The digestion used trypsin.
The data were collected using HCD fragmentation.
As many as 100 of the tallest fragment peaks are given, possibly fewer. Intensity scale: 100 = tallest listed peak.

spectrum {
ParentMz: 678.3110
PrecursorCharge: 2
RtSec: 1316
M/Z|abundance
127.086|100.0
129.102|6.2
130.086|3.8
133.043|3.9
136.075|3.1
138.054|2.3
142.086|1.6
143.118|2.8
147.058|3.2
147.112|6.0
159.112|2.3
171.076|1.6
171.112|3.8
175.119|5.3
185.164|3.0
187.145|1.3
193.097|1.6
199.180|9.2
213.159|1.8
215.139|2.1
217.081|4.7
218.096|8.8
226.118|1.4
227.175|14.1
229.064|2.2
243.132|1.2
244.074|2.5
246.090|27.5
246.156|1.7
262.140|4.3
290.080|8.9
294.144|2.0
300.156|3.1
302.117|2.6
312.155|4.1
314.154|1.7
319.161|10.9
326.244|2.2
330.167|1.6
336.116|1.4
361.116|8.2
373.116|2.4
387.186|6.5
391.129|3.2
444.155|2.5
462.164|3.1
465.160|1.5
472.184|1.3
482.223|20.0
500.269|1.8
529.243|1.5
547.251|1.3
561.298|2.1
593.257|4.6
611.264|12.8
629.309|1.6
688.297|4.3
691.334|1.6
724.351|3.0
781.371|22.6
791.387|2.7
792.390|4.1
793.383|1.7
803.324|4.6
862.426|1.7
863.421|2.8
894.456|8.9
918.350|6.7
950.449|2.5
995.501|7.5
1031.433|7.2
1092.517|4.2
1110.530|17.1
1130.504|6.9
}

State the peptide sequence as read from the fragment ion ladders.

Precursor: m/z 678.3110; charge: 2+; neutral mass: 1354.607 Da.

y series, C-terminal residue first, counted from water plus a proton (19.018):
y1 147.112: +128.094 = K
y2 262.140: +115.028 = D
y3 319.161: +57.021 = G
y4 482.223: +163.062 = Y
y5 611.264: +129.041 = E
y6 724.351: +113.087 = L/I
y7 781.371: +57.020 = G
y8 894.456: +113.085 = L/I
y9 995.501: +101.045 = T
y10 1110.530: +115.029 = D
Difference between MH+ and the last y ion: 245.08 = possibly M + N

b series from the N-terminal end, starting value H+ (1.007):
b2 246.090: +245.083 = possibly M + N
b3 361.116: +115.026 = D
b4 462.164: +101.048 = T

The steps fix [gap 245.083]DTLGLEYGDK, where a mass stands for residues that they leave open. Leu and Ile weigh the same, so both are written L.

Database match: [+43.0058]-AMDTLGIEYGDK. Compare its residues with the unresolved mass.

245.083 = [+43.0058]-AM (calculated 245.083)
Total: 1354.607 Da calculated, 1354.607 Da from the precursor.

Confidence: 0.99
Matched peaks:
m/z 129.102: y1-H2O
m/z 130.086: y1-NH3
m/z 136.075: imm. Y
m/z 147.112: y1
m/z 218.096: a2
m/z 246.090: b2
m/z 262.140: y2
m/z 300.156: GIE internal
m/z 312.155: DTL-H2O internal
m/z 319.161: y3
m/z 330.167: DTL internal
m/z 336.116: YGD internal
m/z 361.116: b3
m/z 387.186: DTLG internal
m/z 444.155: b4-H2O
m/z 462.164: b4
m/z 465.160: EYGD internal
m/z 482.223: y4
m/z 547.251: y10-NH3++
m/z 593.257: y5-H2O
m/z 611.264: y5
m/z 724.351: y6
m/z 781.371: y7
m/z 894.456: y8
m/z 995.501: y9
m/z 1092.517: y10-H2O
m/z 1110.530: y10